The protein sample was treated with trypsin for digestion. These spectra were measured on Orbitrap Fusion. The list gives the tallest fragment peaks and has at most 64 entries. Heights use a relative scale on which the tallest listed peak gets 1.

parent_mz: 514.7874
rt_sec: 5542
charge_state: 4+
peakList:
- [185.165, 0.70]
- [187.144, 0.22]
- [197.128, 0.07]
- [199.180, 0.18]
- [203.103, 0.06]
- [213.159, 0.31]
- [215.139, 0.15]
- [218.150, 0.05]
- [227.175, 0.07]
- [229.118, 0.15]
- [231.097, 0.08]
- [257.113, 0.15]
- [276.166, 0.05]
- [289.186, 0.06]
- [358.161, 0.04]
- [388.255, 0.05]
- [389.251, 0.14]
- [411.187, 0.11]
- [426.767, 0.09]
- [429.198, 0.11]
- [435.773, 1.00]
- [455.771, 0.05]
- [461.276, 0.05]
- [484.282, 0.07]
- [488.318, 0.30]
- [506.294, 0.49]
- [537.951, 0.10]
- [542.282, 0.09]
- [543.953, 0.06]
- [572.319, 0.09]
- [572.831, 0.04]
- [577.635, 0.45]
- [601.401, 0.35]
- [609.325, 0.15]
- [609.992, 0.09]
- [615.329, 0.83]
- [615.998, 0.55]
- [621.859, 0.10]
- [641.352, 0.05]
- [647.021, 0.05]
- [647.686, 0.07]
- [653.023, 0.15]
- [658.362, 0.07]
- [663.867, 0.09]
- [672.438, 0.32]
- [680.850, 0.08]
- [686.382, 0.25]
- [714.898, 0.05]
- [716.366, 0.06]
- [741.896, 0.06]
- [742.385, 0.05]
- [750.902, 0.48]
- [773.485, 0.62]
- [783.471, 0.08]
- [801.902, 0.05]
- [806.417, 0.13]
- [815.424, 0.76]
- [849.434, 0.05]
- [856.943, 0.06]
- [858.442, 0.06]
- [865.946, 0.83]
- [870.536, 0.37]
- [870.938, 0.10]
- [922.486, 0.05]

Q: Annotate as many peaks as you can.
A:
185.165  a2
187.144  internal LT-28
197.128  internal LT-18
199.180  internal LL-28
203.103  internal TE-28
213.159  b2
215.139  internal LT
218.150  y2
227.175  internal LL
229.118  internal EV
231.097  internal TE
289.186  y3
358.161  internal EEV
388.255  y4
506.294  y9-17(2+)
543.953  y14(3+)
577.635  y15(3+)
615.329  y16(3+)
621.859  y11(2+)
653.023  y17(3+)
686.382  y12(2+)
741.896  y13-18(2+)
742.385  y13-17(2+)
750.902  y13(2+)
806.417  y14-18(2+)
815.424  y14(2+)
856.943  y15-18(2+)
865.946  y15(2+)
922.486  y16(2+)

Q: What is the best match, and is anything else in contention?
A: VLLTEEEVDKRINEVAAK - confident, 99%

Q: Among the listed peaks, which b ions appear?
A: b2.

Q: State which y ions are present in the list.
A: y2, y3, y4, y11, y12, y13, y14, y15, y16 and y17.